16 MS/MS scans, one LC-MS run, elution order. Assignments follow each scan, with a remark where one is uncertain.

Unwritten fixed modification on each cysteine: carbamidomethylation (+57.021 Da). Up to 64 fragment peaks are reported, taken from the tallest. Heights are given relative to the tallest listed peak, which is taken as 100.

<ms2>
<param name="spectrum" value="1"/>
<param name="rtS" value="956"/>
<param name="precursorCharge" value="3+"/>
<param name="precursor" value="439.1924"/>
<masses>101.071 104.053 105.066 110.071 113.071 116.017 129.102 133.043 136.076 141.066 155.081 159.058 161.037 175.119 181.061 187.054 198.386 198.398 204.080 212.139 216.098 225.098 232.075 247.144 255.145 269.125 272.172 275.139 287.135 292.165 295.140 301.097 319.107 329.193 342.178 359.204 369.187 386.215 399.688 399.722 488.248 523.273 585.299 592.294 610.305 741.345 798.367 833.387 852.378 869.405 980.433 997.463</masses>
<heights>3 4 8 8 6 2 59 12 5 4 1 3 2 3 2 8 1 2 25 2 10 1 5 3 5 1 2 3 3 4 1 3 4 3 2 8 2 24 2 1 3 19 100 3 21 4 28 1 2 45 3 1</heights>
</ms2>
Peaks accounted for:
y1 175.119
y2 272.172
y3 329.193
y4 386.215
y5 523.273
y6 610.305
y7 741.345
y8 798.367
y8 2+ 399.688
y9 869.405
y10 997.463
b2 232.075
b3 319.107
y2-NH3 255.145
y4-NH3 369.187
y6-H2O 592.294
y9-NH3 852.378
y10-NH3 980.433
b3-H2O 301.097
a1 133.043
a2 204.080
GP internal 155.081
SQ internal 216.098
SH internal 225.098
ASQ-H2O internal 269.125
ASQ internal 287.135
immonium Q 101.071
immonium M 104.053
immonium H 110.071
Best match: CASQAGMSHGGPR [very strong]
Monoisotopic mass: 1314.5557 Da
Error: -0.3 ppm
Intensity explained: 52%
Measured neutral mass: 1314.555 Da

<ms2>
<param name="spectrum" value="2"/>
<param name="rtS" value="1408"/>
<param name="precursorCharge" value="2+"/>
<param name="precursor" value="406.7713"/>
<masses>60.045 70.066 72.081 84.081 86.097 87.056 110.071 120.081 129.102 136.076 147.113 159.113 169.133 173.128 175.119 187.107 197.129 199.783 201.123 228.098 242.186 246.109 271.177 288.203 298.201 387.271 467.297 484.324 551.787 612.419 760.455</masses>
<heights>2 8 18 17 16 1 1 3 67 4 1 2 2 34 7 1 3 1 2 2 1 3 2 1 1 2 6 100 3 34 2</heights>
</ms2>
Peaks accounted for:
y1 175.119
y2 288.203
y3 387.271
y4 484.324
y5 612.419
b2 201.123
y2-NH3 271.177
y4-NH3 467.297
y5-NH3 2+ 298.201
a1 60.045
a2 173.128
PV-CO internal 169.133
PV internal 197.129
IK internal 242.186
immonium P 70.066
immonium V 72.081
immonium K-NH3 84.081
immonium L/I 86.097
Best match: SIKPVIR [very strong]
Monoisotopic mass: 811.5280 Da
Error: +0.1 ppm
Intensity explained: 74%
Measured neutral mass: 811.528 Da

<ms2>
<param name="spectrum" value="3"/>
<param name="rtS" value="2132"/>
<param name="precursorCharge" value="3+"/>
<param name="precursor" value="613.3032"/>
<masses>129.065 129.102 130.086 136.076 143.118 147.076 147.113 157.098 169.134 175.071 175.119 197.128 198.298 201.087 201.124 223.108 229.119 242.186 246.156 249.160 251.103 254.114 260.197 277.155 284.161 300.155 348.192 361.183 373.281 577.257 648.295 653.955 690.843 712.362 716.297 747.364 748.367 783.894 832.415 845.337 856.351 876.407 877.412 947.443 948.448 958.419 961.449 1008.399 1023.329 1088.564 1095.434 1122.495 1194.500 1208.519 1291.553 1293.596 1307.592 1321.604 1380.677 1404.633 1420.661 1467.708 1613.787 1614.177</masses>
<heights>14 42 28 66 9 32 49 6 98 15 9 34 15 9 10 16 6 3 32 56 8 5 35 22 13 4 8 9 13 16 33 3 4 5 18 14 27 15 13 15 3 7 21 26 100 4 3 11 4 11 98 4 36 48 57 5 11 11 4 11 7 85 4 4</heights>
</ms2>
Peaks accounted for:
y1 147.113
y2 260.197
y3 373.281
y10 1088.564
y12 1380.677
y12 2+ 690.843
y13 1467.708
y14 2+ 783.894
y15 2+ 832.415
b2 175.071
y1-H2O 129.102
y1-NH3 130.086
y2-H2O 242.186
b3-H2O 254.114
a2 147.076
SPV internal 284.161
immonium Y 136.076
Best match: SSPVSYEGGRDTNDIIK [very strong]
Monoisotopic mass: 1836.8854 Da
Error: +1.3 ppm
Intensity explained: 31%
Measured neutral mass: 1836.888 Da
Probable second peptide in the scan: YLAEVATDDAR/2 at m/z 612.30, with y1 175.119, y2 246.156, b2 277.155, b3 348.192, y3 361.183, y5 577.257, y6 648.295, y7 747.364, y8 876.407, y9 947.443

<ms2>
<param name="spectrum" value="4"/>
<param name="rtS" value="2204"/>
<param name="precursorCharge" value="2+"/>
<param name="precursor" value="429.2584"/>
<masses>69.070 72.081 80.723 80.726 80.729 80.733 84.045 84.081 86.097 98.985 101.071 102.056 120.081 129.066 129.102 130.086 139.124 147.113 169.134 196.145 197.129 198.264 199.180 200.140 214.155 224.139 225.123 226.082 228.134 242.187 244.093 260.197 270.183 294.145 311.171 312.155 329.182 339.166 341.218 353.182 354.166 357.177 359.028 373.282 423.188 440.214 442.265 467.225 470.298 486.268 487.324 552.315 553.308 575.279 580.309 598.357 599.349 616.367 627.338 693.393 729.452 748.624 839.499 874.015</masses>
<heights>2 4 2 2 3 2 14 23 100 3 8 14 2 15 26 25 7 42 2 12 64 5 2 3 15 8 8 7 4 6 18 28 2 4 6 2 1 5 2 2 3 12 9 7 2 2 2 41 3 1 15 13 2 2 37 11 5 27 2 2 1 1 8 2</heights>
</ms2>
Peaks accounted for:
y1 147.113
y2 260.197
y3 373.282
y4 487.324
y5 616.367
y6 729.452
y1-H2O 129.102
y1-NH3 130.086
y2-H2O 242.187
y4-NH3 470.298
y5-H2O 598.357
b2-H2O 224.139
b2-NH3 225.123
b3-H2O 353.182
b3-NH3 354.166
b4-H2O 467.225
b5-H2O 580.309
b6-H2O 693.393
a1 101.071
a2 214.155
NI-CO internal 200.140
EN-H2O internal 226.082
NI internal 228.134
EN internal 244.093
IEN-H2O internal 339.166
NIL internal 341.218
IEN internal 357.177
immonium E-H2O 84.045
immonium K-NH3 84.081
immonium L/I 86.097
immonium E 102.056
Best match: QIENILK [very strong]
Monoisotopic mass: 856.5018 Da
Error: +0.5 ppm
Intensity explained: 73%
Measured neutral mass: 856.502 Da

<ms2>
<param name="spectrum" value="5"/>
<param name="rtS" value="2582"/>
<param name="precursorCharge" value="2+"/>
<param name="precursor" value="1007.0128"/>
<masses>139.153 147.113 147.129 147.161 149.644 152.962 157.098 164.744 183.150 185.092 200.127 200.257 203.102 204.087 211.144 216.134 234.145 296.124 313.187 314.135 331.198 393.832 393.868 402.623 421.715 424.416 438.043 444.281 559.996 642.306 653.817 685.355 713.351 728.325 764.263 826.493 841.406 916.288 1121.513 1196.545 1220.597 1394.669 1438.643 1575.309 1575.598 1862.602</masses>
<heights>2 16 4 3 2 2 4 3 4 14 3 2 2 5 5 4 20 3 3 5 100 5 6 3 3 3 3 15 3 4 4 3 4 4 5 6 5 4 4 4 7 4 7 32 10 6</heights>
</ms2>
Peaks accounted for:
y1 147.113
y2 234.145
y3 331.198
y4 444.281
b2 211.144
b6 642.306
b7 713.351
b8 841.406
y2-H2O 216.134
y3-H2O 313.187
b13-H2O 1438.643
a2 183.150
a7 685.355
PS-CO internal 157.098
PS internal 185.092
PSE-H2O internal 296.124
PSE internal 314.135
Best match: LPSESQAQQQEETIIPSK [strong]
Monoisotopic mass: 2012.0062 Da
Error: +2.4 ppm
Intensity explained: 60%
Measured neutral mass: 2012.011 Da

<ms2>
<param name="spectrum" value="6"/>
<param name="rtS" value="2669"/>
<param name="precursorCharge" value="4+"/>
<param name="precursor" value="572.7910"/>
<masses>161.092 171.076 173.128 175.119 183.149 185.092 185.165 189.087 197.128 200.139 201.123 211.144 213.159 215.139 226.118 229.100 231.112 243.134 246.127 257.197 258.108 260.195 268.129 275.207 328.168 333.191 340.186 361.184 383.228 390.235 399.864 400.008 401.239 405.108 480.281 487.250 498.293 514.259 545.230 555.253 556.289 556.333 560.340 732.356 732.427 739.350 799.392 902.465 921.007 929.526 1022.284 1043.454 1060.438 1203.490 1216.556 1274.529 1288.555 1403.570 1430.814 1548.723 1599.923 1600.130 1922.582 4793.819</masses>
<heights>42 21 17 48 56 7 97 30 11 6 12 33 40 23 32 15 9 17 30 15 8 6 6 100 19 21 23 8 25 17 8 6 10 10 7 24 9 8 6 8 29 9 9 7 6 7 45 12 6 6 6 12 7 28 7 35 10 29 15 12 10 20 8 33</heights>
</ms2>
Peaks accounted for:
y2 275.207
y3 390.235
y5 560.340
y12 2+ 739.350
y13 1548.723
b2 213.159
b4 401.239
b5 498.293
y2-H2O 257.197
b4-H2O 383.228
b5-H2O 480.281
a2 185.165
PLE internal 340.186
CED internal 405.108
EDIR internal 514.259
Best match: LVTSPLEACEDIREDAVDKK [strong]
Monoisotopic mass: 2287.1366 Da
Error: -0.7 ppm
Intensity explained: 31%
Measured neutral mass: 2287.135 Da

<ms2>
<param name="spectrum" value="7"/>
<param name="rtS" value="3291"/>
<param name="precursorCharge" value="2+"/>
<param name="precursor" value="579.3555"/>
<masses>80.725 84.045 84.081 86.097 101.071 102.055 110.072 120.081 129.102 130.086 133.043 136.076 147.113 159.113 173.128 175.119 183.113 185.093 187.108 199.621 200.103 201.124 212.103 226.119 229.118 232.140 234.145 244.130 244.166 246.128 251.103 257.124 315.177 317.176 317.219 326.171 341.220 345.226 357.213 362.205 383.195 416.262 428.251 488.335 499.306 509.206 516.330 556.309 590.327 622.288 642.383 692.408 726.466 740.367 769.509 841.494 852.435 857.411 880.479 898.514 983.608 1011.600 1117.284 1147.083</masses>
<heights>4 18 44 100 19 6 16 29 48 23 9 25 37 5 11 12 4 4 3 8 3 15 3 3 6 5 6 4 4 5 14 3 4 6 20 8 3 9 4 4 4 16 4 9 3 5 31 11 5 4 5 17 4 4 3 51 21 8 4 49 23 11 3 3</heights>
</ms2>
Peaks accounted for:
y1 147.113
y3 317.219
y6 642.383
b4 516.330
b6 726.466
b7 841.494
b8 898.514
b9 1011.600
y1-H2O 129.102
y1-NH3 130.086
b4-NH3 499.306
a4 488.335
a9 983.608
LD-CO internal 201.124
LD internal 229.118
PLD internal 326.171
PLDG internal 383.195
immonium K-NH3 84.081
immonium L/I 86.097
immonium F 120.081
Best match: RFVLPLDGLK [very strong]
Monoisotopic mass: 1156.6968 Da
Error: -0.3 ppm
Intensity explained: 61%
Measured neutral mass: 1156.696 Da
Probable second peptide in the scan: KDIAQVTQCIYALGR/3 at m/z 579.31, with y1 175.119, y2 232.140, b2 244.130, y3 345.226, b3 357.213, y4 416.262, b4 428.251, b5 556.309, y6 692.408, y7 852.435

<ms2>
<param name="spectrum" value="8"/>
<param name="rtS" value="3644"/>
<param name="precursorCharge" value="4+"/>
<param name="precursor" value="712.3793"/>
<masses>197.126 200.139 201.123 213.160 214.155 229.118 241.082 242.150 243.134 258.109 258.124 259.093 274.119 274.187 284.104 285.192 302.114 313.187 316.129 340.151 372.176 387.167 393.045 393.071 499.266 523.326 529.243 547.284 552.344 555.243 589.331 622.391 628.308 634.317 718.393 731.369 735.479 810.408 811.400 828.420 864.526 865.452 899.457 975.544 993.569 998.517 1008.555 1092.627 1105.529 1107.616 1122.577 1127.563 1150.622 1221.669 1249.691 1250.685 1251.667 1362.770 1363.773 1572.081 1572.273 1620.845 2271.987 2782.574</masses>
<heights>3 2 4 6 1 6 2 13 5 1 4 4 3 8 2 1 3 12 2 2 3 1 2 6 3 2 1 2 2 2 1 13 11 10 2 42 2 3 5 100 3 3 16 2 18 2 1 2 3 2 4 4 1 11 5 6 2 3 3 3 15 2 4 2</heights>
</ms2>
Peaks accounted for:
y2 274.187
y5 547.284
y6 634.317
y7 731.369
y8 828.420
y9 899.457
y10 998.517
y11 1127.563
b3 242.150
b4 313.187
b5 499.266
b6 628.308
b11 1150.622
b12 1249.691
b13 1362.770
b15 1620.845
y8-H2O 810.408
y8-NH3 811.400
a3 214.155
a4 285.192
EV-CO internal 201.123
LV internal 213.160
EV internal 229.118
EE-H2O internal 241.082
IE internal 243.134
AW internal 258.124
EE internal 259.093
WE internal 316.129
IEE internal 372.176
AWE internal 387.167
PSKPL internal 523.326
PPSSGE internal 555.243
PSKPLV internal 622.391
b12 13C 1250.685
b13 13C 1363.773
Best match: AAVAWEPSKPLVIEEVEVAPPSSGEVR [very strong]
Monoisotopic mass: 2845.4862 Da
Error: +0.7 ppm
Intensity explained: 75%
Measured neutral mass: 2845.488 Da

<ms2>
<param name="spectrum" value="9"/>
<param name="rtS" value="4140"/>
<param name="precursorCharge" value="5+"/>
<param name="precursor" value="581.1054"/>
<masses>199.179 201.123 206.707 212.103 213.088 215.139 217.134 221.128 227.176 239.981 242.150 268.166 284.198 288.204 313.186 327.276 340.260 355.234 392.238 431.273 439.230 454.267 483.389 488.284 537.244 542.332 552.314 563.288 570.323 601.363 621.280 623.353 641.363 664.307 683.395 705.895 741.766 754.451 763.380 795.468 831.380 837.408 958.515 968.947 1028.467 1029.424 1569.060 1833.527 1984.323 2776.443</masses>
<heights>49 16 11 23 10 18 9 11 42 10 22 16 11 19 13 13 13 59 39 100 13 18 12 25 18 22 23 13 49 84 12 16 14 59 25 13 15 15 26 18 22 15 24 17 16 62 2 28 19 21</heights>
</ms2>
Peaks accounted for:
y3 431.273
b3 242.150
b4 355.234
b7 570.323
b9 754.451
b7-H2O 552.314
a7 542.332
LAV internal 284.198
GALA internal 313.186
Best match: LAGLSGALAVIASAYGAHGFRDEQDKQR [weak]
Measured neutral mass: 2900.491 Da

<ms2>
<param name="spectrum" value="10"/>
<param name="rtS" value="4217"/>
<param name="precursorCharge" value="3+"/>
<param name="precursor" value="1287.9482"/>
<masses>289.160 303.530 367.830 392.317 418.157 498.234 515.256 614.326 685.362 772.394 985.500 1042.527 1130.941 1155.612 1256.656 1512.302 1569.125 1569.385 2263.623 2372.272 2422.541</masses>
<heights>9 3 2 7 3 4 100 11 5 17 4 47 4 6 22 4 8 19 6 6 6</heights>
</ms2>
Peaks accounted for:
y2 289.160
y4 515.256
y5 614.326
y6 685.362
y7 772.394
y9 985.500
y10 1042.527
y11 1155.612
y12 1256.656
y4-NH3 498.234
SSDQ internal 418.157
Best match: NISSDQSPIELNDETSTIGDFNEVTIGNVSAVPENR [strong]
Monoisotopic mass: 3860.8188 Da
Error: +1.0 ppm
Intensity explained: 78%
Measured neutral mass: 3860.823 Da

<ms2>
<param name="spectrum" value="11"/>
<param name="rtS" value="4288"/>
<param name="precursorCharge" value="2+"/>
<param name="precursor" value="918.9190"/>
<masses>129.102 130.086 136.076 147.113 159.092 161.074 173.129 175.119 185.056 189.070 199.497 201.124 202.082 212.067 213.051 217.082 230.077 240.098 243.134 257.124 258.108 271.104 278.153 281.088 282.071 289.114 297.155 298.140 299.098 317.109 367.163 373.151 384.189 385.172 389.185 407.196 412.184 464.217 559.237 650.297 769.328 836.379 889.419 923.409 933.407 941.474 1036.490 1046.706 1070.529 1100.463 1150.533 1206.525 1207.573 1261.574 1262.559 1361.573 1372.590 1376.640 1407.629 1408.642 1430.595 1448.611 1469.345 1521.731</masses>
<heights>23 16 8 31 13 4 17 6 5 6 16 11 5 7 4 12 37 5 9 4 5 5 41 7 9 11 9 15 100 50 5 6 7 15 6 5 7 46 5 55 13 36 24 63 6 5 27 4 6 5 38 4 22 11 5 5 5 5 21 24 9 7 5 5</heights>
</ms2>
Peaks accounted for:
y1 147.113
y2 278.153
y3 407.196
y4 464.217
y5 650.297
y6 836.379
y7 923.409
y8 1036.490
y9 1150.533
y11 1407.629
b2 230.077
b3 317.109
b5 559.237
y1-H2O 129.102
y1-NH3 130.086
y3-H2O 389.185
y10-NH3 1261.574
b2-H2O 212.067
b2-NH3 213.051
b3-H2O 299.098
b4-H2O 412.184
a2 202.082
a3 289.114
SI-CO internal 173.129
SI internal 201.124
EQ-H2O internal 240.098
IE internal 243.134
EQ internal 258.108
WGE internal 373.151
immonium W 159.092
y11 13C 1408.642
Best match: DNSIEQNLSWWGEMK [very strong]
Monoisotopic mass: 1835.8148 Da
Error: +4.7 ppm
Intensity explained: 73%
Measured neutral mass: 1835.823 Da

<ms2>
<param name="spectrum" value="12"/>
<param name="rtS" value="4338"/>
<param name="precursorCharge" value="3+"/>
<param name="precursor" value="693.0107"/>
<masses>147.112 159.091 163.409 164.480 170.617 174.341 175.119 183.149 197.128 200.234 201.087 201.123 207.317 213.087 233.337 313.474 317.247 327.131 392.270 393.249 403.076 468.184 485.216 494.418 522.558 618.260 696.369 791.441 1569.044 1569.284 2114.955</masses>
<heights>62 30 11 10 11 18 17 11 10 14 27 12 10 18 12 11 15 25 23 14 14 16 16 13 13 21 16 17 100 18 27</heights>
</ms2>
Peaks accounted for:
y1 147.112
y3 393.249
y3 2+ 197.128
y7 791.441
b2 213.087
b3 327.131
immonium W 159.091
Best match: DPNWPLFSNSQNNGIFVK [strong]
Monoisotopic mass: 2076.0065 Da
Error: +1.8 ppm
Intensity explained: 28%
Measured neutral mass: 2076.010 Da

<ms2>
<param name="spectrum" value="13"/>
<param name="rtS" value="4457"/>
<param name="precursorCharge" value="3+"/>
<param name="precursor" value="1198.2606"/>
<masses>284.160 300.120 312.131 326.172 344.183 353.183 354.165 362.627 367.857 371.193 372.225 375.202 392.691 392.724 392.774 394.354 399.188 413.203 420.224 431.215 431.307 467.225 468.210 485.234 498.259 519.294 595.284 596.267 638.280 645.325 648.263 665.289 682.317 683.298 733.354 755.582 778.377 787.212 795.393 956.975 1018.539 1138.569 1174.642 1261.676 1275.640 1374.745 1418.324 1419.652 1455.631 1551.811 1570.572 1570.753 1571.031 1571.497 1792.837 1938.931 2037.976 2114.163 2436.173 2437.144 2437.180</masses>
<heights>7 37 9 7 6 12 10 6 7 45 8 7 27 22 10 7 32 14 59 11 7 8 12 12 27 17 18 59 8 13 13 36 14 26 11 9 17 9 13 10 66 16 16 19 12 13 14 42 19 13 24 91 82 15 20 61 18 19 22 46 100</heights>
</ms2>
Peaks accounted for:
y3 420.224
y4 519.294
y9 1018.539
y10 1174.642
y11 1261.676
y12 1374.745
y21 2437.180
y22 2+ 1275.640
b3 371.193
b4 485.234
b3-H2O 353.183
b3-NH3 354.165
b4-H2O 467.225
b4-NH3 468.210
b5-H2O 595.284
b5-NH3 596.267
b6-H2O 682.317
b6-NH3 683.298
b7-H2O 795.393
b10-H2O 1138.569
PSD internal 300.120
ITE-H2O internal 326.172
ITE internal 344.183
PSDV internal 399.188
LPSD internal 413.203
SITE internal 431.215
PSDVV internal 498.259
PSDVVF internal 645.325
Best match: QLENQSITELPSDVVFECELSRPGMTLVWSK [strong]
Monoisotopic mass: 3591.7589 Da
Error: +0.3 ppm
Intensity explained: 49%
Measured neutral mass: 3591.760 Da

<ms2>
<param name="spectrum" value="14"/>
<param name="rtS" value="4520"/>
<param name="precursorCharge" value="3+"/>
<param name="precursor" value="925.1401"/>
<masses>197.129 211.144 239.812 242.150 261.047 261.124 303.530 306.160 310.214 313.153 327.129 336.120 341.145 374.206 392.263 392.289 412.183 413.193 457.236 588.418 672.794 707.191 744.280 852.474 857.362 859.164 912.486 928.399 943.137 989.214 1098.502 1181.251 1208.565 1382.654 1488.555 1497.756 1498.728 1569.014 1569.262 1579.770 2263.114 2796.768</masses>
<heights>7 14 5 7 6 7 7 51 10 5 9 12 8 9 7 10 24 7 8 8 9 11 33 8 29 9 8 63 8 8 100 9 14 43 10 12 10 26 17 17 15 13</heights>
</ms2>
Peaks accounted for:
y2 306.160
y5 744.280
y6 857.362
y7 928.399
y9 1098.502
y12 1382.654
b9 852.474
b4-H2O 341.145
b5-H2O 412.183
PV internal 197.129
PI internal 211.144
IQ internal 242.150
PIV internal 310.214
NTP internal 313.153
IQNT internal 457.236
Best match: AGTEAPIVIQNTPVGNLGLAICYDMR [strong]
Monoisotopic mass: 2772.3939 Da
Error: +1.7 ppm
Intensity explained: 59%
Measured neutral mass: 2772.398 Da

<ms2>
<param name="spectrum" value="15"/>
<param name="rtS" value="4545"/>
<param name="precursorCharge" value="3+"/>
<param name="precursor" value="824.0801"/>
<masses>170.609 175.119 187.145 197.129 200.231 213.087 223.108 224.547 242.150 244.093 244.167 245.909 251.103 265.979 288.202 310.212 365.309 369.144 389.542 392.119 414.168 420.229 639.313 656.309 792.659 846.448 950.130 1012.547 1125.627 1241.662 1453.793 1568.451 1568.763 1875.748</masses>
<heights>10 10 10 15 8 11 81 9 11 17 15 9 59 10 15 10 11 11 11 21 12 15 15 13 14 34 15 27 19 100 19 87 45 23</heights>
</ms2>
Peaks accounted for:
y2 244.167
y5 639.313
y8 1012.547
y9 1125.627
y12 1453.793
b2 251.103
b3 414.168
a2 223.108
Best match: SYYLPDYDNTLIIFIEHEPK [strong]
Monoisotopic mass: 2469.2104 Da
Error: +3.3 ppm
Intensity explained: 31%
Measured neutral mass: 2469.218 Da

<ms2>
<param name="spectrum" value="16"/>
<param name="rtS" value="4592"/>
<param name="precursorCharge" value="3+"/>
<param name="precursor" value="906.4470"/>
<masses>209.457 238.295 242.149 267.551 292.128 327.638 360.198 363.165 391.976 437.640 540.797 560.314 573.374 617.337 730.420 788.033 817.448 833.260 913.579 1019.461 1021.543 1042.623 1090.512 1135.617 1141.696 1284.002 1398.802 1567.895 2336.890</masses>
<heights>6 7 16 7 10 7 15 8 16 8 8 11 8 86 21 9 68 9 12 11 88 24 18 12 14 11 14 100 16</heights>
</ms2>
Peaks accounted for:
y3 360.198
y5 560.314
y6 617.337
y7 730.420
y8 817.448
y10 1021.543
b2 242.149
b9 1019.461
b10 1090.512
YQ internal 292.128
AYQ internal 363.165
Best match: IQFGEITDDAYQSDLGFSLGSLGQR [strong]
Monoisotopic mass: 2716.2980 Da
Error: +7.8 ppm
Intensity explained: 55%
Measured neutral mass: 2716.319 Da
Probable second peptide in the scan: VNNSQEVENLITLLAR/2 at m/z 907.00, with y5 573.374, y8 913.579, y9 1042.623, y10 1141.696, y12 1398.802

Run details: Sample from Schistosoma mansoni. Recorded for this sample: material: esophageal fragment; time: adult, 45 days after mouse infection. Proteolytic enzyme: trypsin.